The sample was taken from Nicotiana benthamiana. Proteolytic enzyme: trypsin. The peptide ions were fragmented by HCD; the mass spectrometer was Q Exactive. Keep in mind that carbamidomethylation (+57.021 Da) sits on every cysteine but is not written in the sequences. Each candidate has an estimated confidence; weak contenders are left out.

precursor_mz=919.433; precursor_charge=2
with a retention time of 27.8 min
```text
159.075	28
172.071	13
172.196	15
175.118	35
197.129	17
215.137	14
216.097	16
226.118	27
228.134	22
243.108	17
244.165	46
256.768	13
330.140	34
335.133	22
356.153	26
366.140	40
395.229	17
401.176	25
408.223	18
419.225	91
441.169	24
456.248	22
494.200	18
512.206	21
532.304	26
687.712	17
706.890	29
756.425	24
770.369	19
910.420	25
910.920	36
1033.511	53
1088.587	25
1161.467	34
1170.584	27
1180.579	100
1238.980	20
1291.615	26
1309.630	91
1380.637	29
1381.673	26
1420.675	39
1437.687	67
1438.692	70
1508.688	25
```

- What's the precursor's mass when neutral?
  Using (m/z − 1.00728) × 2, the mass is 1836.851 Da.

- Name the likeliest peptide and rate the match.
  TGGNAGAEFDGTDLIGNTK [near certain]

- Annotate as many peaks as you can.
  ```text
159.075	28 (b2)
172.071	13 (int(GN))
172.196	15 (n/a)
175.118	35 (n/a)
197.129	17 (n/a)
215.137	14 (n/a)
216.097	16 (b3)
226.118	27 (n/a)
228.134	22 (n/a)
243.108	17 (int(GNA))
244.165	46 (n/a)
256.768	13 (n/a)
330.140	34 (b4)
335.133	22 (n/a)
356.153	26 (n/a)
366.140	40 (n/a)
395.229	17 (n/a)
401.176	25 (b5)
408.223	18 (n/a)
419.225	91 (y4)
441.169	24 (b6-NH3)
456.248	22 (n/a)
494.200	18 (n/a)
512.206	21 (b7-NH3)
532.304	26 (y5)
687.712	17 (n/a)
706.890	29 (n/a)
756.425	24 (n/a)
770.369	19 (n/a)
910.420	25 (parent-H2O²⁺)
910.920	36 (parent-NH3²⁺)
1033.511	53 (y10)
1088.587	25 (n/a)
1161.467	34 (n/a)
1170.584	27 (n/a)
1180.579	100 (y11)
1238.980	20 (n/a)
1291.615	26 (y12-H2O)
1309.630	91 (y12)
1380.637	29 (n/a)
1381.673	26 (n/a)
1420.675	39 (n/a)
1437.687	67 (y14)
1438.692	70 (y14 isotope)
1508.688	25 (n/a)
```